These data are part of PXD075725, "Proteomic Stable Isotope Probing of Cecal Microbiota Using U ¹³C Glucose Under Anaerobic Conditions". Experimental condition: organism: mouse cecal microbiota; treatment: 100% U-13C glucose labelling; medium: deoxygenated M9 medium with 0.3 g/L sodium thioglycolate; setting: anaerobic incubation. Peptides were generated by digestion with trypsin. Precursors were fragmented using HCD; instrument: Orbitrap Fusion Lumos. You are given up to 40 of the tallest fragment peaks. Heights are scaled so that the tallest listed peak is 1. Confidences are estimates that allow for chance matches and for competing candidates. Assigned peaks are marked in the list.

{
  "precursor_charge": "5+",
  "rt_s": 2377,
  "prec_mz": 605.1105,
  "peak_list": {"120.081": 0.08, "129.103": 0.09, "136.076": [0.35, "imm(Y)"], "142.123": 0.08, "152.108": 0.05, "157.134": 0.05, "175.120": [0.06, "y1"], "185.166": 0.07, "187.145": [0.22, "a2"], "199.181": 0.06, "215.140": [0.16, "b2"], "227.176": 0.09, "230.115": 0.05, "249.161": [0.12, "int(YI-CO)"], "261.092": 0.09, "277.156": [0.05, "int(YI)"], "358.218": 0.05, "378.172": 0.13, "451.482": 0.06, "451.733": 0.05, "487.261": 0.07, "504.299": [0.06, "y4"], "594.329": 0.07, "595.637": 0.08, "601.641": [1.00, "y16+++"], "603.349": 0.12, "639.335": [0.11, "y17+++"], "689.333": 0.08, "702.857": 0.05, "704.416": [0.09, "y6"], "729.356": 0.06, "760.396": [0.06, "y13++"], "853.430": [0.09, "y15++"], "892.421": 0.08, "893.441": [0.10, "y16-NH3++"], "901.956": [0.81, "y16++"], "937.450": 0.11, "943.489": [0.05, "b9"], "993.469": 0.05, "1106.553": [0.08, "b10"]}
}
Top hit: LTNGKEVNSYIPGEGHNLQEHSIVMVR (very likely)
PTMs: none
Elemental formula: C130H209N39O42S
Calculated mass: 3020.5138 Da
Precursor mass error: +0.8 ppm
Explained intensity: 66%
Cleavages seen: 9 of 26
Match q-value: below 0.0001
Observed mass: 3020.516 Da
Order taken from the database: L1-T2, N3-S9, G13-E14, G15-H21, S22-I23, V24-V26